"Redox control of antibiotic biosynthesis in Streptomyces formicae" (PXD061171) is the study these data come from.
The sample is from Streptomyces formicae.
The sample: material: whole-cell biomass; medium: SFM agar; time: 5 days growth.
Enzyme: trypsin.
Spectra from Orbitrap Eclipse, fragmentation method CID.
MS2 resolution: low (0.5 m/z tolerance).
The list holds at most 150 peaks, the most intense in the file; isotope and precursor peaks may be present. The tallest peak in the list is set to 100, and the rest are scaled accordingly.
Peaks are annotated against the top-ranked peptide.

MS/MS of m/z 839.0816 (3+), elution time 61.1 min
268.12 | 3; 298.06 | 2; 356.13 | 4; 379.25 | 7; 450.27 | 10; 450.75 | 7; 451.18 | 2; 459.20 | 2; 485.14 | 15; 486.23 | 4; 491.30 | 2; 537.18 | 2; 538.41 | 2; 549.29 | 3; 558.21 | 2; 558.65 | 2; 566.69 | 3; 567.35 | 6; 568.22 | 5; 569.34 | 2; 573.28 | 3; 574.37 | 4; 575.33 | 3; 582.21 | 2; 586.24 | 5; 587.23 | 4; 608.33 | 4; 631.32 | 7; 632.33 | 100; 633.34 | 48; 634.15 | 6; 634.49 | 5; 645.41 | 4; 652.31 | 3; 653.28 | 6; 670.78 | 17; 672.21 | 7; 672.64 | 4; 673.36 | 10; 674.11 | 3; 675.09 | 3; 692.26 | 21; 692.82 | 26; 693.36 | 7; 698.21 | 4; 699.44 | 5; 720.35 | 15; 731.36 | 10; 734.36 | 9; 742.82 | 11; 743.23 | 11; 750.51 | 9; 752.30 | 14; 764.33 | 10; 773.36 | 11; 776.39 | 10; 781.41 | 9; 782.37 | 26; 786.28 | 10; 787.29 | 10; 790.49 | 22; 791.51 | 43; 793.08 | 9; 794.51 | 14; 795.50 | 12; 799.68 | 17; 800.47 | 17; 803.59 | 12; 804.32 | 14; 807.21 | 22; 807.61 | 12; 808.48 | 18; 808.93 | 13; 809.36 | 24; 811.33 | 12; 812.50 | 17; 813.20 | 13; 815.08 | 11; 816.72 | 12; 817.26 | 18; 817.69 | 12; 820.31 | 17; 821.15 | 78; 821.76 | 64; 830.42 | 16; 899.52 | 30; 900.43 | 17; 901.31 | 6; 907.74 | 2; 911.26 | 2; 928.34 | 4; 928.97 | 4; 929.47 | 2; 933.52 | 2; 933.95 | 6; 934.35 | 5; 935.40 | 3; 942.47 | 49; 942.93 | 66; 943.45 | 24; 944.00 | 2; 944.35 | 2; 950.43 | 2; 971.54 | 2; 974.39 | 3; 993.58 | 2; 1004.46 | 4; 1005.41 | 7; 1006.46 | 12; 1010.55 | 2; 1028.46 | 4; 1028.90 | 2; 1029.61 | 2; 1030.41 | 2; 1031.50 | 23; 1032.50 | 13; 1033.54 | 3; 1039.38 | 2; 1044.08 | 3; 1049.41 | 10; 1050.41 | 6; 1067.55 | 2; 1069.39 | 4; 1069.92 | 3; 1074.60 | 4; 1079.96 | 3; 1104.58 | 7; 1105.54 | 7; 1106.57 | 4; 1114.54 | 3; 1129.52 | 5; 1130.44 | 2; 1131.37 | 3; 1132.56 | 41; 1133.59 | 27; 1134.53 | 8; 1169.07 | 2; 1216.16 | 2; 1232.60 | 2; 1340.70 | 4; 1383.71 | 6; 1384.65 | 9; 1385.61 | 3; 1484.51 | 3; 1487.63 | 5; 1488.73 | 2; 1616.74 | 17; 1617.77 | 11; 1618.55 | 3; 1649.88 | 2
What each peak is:
379.25 → y3
450.27 → y9(2+)
491.30 → b2
632.33 → y6
633.34 → y6 iso1
692.82 → y13(2+)
731.36 → y7
734.36 → b4
742.82 → y14(2+)
809.36 → b12(2+)
899.52 → y9
900.43 → y9 iso1
942.93 → b15(2+)
1028.46 → y10
1031.50 → b7
1032.50 → b7 iso1
1114.54 → b8-H2O
1132.56 → b8
1133.59 → b8 iso1
1383.71 → y13
1487.63 → b11
1488.73 → b11 iso1
1616.74 → b12
1617.77 → b12 iso1
Peptide call: (+304.21)-ADENTPVTPEEEPAVPGVGM(+15.99)R - strong, 90%
PTMs: a TMTpro tag on the N-terminus and oxidation on M20
Chemical formula: C100[13C]7H172N26[15N]2O39S
Calculated mass: 2514.2233 Da
Error: -0.1 ppm
Explained intensity: 32%
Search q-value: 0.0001
Species: Streptomyces formicae
Neutral mass: 2514.223 Da
Order not fixed by the main ion series: A1-D2, E3-N4, T5-V7, P9-E11, P13-A14, P16-V18, G19-R21